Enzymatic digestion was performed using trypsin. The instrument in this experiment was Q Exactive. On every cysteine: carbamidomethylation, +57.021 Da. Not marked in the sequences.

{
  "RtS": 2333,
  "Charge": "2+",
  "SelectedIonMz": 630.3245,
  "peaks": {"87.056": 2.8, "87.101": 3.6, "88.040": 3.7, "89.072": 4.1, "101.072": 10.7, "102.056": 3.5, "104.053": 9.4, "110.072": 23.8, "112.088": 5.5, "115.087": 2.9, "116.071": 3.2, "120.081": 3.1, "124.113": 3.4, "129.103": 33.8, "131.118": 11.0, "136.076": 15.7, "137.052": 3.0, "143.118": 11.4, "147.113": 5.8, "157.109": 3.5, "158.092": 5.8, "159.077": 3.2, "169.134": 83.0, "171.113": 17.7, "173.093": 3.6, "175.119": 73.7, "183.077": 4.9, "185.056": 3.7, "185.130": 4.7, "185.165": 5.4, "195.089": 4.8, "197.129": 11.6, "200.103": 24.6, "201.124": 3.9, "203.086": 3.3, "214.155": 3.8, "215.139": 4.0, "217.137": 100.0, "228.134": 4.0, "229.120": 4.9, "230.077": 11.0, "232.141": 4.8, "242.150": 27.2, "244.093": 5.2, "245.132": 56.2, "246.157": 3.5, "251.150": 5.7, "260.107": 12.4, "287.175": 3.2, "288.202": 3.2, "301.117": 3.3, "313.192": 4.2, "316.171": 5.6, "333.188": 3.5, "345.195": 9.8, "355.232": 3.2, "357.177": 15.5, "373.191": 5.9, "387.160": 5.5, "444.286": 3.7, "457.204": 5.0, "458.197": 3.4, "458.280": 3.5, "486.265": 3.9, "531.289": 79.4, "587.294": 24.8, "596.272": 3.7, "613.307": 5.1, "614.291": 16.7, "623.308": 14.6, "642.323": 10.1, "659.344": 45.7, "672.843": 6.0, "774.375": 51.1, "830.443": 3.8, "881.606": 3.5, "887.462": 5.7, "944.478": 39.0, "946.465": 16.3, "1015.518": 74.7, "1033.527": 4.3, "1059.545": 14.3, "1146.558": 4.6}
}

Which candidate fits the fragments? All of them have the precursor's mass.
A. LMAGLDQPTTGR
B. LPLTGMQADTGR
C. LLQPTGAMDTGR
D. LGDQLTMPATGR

Pick A, LMAGLDQPTTGR.

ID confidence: secure, 99%
What each peak is: imm D (88.040), imm Q (101.072), imm M (104.053), imm R-NH3 (112.088), int GL-CO (143.118), y1-H2O (157.109), y1-NH3 (158.092), int TG (159.077), int GL (171.113), y1 (175.119), int LD-CO (201.124), int MA (203.086), a2 (217.137), int LD (229.120), y2 (232.141), int AGL (242.150), int DQ (244.093), b2 (245.132), int MAG (260.107), b3 (316.171), y3 (333.188), a4 (345.195), int LDQ (357.177), b4 (373.191), y5 (531.289), y6-NH3 (642.323), y6 (659.344), y7 (774.375), y8 (887.462), y9 (944.478), y10 (1015.518), y11 (1146.558)